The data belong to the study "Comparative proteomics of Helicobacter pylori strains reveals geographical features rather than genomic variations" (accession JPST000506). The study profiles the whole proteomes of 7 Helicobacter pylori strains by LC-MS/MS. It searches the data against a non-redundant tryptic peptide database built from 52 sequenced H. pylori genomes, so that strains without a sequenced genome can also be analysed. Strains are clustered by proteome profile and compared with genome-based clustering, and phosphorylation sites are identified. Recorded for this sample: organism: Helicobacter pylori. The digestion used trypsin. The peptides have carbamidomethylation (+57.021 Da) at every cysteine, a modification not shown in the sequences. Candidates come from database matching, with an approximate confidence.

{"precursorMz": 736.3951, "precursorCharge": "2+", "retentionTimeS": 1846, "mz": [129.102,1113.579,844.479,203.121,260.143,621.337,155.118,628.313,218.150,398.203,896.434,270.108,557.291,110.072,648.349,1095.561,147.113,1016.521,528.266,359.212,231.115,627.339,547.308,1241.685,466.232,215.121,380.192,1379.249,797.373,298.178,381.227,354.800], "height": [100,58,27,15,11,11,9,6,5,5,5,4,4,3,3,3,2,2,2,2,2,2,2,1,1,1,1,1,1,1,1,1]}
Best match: VMKPGDPVTTEVAK (high, 99%)
PTMs: none
Molecular formula: C64H110N16O21S
Precursor error: +0.3 ppm
Share of listed intensity explained: 92%
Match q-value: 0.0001
Protein match: Bifunctional DNA-directed RNA polymerase subunit beta-beta' (rpoBC, O25806)
Taxon: Helicobacter pylori
Peak assignments: 129.102 -> y(1)-H2O, 147.113 -> y(1), 203.121 -> a(2), 218.150 -> y(2), 231.115 -> b(2), 260.143 -> internal MK, 270.108 -> internal PGD, 298.178 -> internal PVT, 359.212 -> b(3), 398.203 -> internal KPGD, 466.232 -> internal PGDPV, 528.266 -> internal PVTTE, 547.308 -> y(5), 557.291 -> y(11)++, 621.337 -> y(12)++, 627.339 -> internal PVTTEV, 628.313 -> b(6), 648.349 -> y(6), 844.479 -> y(8), 1016.521 -> y(10), 1095.561 -> y(11)-H2O, 1113.579 -> y(11), 1241.685 -> y(12)